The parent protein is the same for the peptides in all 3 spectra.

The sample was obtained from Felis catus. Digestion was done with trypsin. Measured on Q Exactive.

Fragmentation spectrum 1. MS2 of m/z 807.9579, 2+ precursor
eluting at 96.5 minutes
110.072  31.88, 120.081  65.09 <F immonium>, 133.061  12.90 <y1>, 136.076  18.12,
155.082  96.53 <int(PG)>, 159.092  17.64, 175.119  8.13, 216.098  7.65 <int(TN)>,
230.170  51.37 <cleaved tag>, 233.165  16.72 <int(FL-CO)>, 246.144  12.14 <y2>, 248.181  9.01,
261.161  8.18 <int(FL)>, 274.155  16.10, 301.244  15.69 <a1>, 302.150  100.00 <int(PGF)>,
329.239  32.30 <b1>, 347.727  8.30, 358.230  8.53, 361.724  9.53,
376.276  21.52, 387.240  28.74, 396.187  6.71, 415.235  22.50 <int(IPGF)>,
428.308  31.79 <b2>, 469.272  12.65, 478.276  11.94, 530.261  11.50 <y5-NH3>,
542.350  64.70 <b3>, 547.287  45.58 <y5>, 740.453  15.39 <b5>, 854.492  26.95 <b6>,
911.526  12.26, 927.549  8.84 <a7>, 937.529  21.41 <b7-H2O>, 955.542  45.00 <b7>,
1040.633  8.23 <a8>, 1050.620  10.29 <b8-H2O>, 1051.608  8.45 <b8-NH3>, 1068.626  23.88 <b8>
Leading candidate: (tmt)-VVNPTNTIPGFLN 99%

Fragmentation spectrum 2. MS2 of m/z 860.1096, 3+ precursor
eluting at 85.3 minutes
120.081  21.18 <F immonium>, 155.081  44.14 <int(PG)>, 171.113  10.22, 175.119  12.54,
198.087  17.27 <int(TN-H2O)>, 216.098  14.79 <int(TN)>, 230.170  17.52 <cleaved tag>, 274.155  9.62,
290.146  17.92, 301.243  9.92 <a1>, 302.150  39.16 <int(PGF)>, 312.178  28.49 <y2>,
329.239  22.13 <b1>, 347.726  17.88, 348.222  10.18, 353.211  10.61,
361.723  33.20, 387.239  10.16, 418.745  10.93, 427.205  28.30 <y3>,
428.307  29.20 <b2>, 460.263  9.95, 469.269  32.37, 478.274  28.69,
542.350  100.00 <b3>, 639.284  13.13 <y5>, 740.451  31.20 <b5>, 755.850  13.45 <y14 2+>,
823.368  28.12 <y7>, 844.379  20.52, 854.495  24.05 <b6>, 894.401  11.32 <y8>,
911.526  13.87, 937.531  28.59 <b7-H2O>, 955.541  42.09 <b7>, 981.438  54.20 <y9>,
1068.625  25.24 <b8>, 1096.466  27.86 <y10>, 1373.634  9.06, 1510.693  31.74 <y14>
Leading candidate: (tmt)-VVNPTNTIPGFLN(deam)SAPSPDDRH 99%

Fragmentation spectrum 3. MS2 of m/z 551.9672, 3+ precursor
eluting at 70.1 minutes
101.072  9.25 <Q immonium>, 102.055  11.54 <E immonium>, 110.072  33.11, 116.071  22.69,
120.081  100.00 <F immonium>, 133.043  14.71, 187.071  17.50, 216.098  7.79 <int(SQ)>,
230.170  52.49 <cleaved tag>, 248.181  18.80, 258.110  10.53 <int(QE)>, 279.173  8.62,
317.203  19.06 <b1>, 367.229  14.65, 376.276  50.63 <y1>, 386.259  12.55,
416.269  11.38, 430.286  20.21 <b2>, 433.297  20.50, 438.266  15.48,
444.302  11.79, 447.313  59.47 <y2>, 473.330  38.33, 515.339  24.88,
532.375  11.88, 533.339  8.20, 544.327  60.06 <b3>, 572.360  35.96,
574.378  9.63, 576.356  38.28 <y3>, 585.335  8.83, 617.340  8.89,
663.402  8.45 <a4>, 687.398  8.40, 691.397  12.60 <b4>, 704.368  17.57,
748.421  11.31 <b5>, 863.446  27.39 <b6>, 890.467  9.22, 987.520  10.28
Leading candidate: (tmt)-SINFGDSQEAK(tmt) 99%

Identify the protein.
Serpin domain-containing protein (SERPINA4, A0ABI7Y024).

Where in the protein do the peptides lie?
SINFGDSQEAK (235-245), VVNPTNTIPGFLN (479-491), VVNPTNTIPGFLNSAPSPDDRH (479-500).

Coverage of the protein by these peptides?
33 of 500 residues (7%).